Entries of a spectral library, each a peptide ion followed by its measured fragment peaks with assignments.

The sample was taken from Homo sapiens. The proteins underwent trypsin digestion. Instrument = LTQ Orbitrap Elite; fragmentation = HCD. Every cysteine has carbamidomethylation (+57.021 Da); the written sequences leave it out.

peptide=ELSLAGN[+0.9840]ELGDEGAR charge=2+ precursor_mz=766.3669
173.1283	11	internal LS-CO
175.1193	7	y1
197.1284	5	?
201.1234	14	internal LS
215.1393	26	a2
225.1239	7	b2-H2O
243.1343	14	b2
272.1622	4	internal SLA
294.1454	7	?
303.1774	7	y3
312.1559	25	b3-H2O
314.1715	3	?
330.1664	16	b3
379.2341	6	?
383.1929	4	?
397.2450	9	?
401.2036	5	?
407.2318	7	?
415.2558	3	a4
425.2406	16	b4-H2O
432.2214	14	y4
443.2514	3	b4
496.2798	7	b5-H2O
514.2896	4	b5
537.2896	4	?
538.2996	4	?
545.2437	3	y11 2+
547.2480	3	y5
604.2698	28	y6
717.3526	20	y7
828.3845	3	y8-H2O
846.3957	20	y8
961.4221	14	y9
1000.4373	3	y10-H2O
1017.4628	11	?
1018.4460	100	y10
1088.5020	8	?
1089.4832	74	y11
1202.5674	12	y12
1289.6013	26	y13
Probability: 0.99